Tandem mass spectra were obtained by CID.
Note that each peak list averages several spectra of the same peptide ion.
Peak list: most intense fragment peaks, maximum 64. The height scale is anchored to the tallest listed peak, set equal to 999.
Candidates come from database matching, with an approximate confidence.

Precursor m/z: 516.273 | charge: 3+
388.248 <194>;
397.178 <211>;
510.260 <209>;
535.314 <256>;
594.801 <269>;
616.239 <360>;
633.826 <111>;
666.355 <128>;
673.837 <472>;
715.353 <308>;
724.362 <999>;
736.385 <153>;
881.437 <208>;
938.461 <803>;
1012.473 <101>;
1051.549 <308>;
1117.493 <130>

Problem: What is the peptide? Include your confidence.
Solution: VTGTHIGGGTMFGLAK
Estimated probability: 99%
Could also be: n/a

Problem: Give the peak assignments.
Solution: 388.248 -> y(4), 397.178 -> internal TGTH, 510.260 -> p-H2O+++, 535.314 -> y(5), 594.801 -> y(12)++, 666.355 -> b(7), 673.837 -> y(14)++, 715.353 -> y(15)-H2O++, 724.362 -> y(15)++, 881.437 -> b(10), 938.461 -> y(10), 1012.473 -> b(11), 1051.549 -> y(11)

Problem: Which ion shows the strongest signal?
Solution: The peak at m/z 724.362 is assigned to y(15)++, which represents the last 15 residues (TGTHIGGGTMFGLAK), charge 2+.

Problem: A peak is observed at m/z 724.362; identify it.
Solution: At m/z 724.362 the ion is y(15)++, which denotes the last 15 residues (TGTHIGGGTMFGLAK), charge 2+.

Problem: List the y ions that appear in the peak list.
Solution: y4, y5, y10, y11, y12, y14 and y15.

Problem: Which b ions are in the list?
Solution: b7, b10 and b11.